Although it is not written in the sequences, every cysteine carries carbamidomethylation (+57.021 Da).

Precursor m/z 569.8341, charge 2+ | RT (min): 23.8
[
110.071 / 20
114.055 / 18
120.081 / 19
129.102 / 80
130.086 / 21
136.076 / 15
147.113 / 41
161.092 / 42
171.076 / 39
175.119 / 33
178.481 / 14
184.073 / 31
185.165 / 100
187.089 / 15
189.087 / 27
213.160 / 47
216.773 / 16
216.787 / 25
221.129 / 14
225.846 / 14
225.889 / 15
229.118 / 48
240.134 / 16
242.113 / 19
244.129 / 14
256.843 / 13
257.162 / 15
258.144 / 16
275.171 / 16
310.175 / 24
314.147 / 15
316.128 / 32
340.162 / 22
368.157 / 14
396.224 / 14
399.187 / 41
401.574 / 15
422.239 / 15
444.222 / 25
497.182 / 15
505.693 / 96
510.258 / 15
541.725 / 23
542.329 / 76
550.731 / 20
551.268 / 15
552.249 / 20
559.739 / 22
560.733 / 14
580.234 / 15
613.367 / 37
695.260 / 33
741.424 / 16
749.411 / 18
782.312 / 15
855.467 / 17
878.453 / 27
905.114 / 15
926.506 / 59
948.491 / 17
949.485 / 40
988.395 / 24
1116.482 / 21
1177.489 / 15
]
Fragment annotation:
129.102	y1-H2O
130.086	y1-NH3
147.113	y1
185.165	a2
213.160	b2
240.134	int. APA
257.162	y2-H2O
258.144	y2-NH3
275.171	y2
314.147	int. ANQ
396.224	int. PAVQ
542.329	y5
613.367	y6
741.424	y7
855.467	y8
926.506	y9
Assignment: IVANQAPAVQK (prob. 0.99)
Elemental formula: C50H87N15O15 | Monoisotopic mass: 1137.6506 Da | Error: +2.7 ppm | Share of listed intensity explained: 34% | From protein: Uncharacterized integral membrane protein (A0A0F7SY06) | Protein's organism: Phaffia rhodozyma | Stretches of unproven order: I1-V2, P7-V9

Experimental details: The sample derives from Phaffia rhodozyma. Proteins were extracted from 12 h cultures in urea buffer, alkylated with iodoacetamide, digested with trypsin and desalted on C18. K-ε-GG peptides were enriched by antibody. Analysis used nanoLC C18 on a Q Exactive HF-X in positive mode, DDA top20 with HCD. Recorded for this sample: strain: CBS 6938; genotype: wild type; material: cells; time: 12 h culture; extract: K-ε-GG ubiquitin remnant peptide enrichment. The enzyme used for digestion was trypsin. Note that the data were acquired on Q Exactive HF-X with HCD fragmentation.